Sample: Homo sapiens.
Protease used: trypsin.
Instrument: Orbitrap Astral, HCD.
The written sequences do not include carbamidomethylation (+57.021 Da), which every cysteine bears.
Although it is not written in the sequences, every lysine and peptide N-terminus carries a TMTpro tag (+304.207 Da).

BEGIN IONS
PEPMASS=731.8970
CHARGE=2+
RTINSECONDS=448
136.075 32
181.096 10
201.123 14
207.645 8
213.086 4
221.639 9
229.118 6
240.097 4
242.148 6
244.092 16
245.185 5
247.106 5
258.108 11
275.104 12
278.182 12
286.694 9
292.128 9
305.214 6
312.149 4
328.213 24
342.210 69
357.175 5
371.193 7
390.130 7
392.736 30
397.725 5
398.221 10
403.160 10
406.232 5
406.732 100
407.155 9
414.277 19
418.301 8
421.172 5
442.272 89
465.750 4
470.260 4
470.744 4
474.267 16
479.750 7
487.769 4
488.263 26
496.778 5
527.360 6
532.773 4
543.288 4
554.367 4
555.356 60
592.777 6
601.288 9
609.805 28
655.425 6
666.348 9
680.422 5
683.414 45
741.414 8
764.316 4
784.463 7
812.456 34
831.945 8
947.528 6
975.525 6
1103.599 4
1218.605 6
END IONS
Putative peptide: HLQEYQDLL (prob. 0.99)
Mods: only the fixed ones
Explained intensity: 66%
Bonds covered: 7 of 8
From protein: Glial fibrillary acidic protein (GFAP, P14136)
Specificity: one end was not made by the enzyme
Residues whose order the peaks leave open: Q6-D7
Annotation: 406.732 [b4(2+)], 442.272 [b1], 555.356 [b2], 683.414 [b3], 812.456 [b4], 136.075 [Imm-Y], 609.805 [b7(2+)], 414.277 [a1], 244.092 [internal-QD], 201.123 [internal-DL-CO], 258.108 [internal-QE], 403.160 [internal-QEY-H2O], 398.221 [b4-NH3(2+)], 407.155 [internal-YQD], 292.128 [internal-YQ], 601.288 [b7-NH3(2+)], 666.348 [b8(2+)], 371.193 [internal-LQE], 784.463 [a4], 479.750 [b5-NH3(2+)], 527.360 [a2], 1218.605 [b7], 305.214 [cleaved tag], 242.148 [internal-LQ], 655.425 [a3], 229.118 [internal-DL], 947.528 [a5], 975.525 [b5], 357.175 [internal-QDL], 397.725 [b4-H2O(2+)], 421.172 [internal-QEY], 245.185 [y2], 240.097 [internal-QE-H2O], 543.288 [b6-H2O(2+)], 470.260 [y4-H2O]